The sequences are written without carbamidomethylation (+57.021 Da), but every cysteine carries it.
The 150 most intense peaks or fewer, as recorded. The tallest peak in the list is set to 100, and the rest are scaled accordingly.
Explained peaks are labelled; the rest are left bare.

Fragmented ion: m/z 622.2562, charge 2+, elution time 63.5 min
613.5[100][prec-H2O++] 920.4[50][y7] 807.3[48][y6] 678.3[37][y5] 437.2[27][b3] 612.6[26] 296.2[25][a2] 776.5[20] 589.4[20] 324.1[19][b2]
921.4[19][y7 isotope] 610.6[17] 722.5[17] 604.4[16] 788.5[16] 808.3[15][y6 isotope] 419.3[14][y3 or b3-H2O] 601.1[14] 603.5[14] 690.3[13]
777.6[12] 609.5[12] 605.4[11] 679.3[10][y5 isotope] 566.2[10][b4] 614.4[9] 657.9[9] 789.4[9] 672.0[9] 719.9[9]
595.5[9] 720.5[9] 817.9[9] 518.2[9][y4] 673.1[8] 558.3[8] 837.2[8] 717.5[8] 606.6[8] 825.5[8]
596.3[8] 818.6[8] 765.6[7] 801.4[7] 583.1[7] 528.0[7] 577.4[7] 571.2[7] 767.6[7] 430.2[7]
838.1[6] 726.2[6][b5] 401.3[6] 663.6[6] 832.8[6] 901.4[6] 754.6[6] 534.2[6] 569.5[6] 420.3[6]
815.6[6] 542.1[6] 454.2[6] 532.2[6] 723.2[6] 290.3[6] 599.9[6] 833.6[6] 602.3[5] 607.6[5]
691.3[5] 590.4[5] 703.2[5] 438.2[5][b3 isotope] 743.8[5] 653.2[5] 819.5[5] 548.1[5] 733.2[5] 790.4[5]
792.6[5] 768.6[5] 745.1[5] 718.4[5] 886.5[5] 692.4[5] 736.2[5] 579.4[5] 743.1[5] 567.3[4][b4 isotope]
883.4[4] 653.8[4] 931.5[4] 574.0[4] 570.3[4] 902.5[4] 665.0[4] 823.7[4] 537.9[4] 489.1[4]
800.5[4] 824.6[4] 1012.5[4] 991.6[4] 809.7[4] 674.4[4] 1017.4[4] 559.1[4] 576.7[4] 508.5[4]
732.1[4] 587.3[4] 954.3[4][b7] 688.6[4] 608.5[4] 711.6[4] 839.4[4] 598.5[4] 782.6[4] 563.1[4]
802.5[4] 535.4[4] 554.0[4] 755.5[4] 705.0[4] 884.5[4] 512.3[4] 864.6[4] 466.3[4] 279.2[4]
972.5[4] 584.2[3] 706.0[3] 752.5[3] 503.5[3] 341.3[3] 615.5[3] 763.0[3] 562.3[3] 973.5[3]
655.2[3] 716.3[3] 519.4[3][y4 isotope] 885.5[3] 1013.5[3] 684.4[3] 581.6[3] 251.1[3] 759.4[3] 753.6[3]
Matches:
1. CYLECVEDR 0.99
Molecular formula: C50H78N14O19S2
Theoretical neutral mass: 1242.5009 Da
Error: -2.5 ppm
Share of listed intensity explained: 33%
Backbone bonds with an ion: 5 of 8
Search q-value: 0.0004
Measured neutral mass: 1242.498 Da
Order not fixed by the main ion series: C1-Y2, V6-E7, D8-R9

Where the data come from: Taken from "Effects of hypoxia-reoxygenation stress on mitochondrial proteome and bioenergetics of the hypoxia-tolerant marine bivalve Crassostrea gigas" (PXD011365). The sample analysed here came from Magallana gigas. Protein digestion was performed with trypsin. Spectra were acquired by CID fragmentation. Low-resolution MS/MS; allow 0.5 m/z on fragment masses.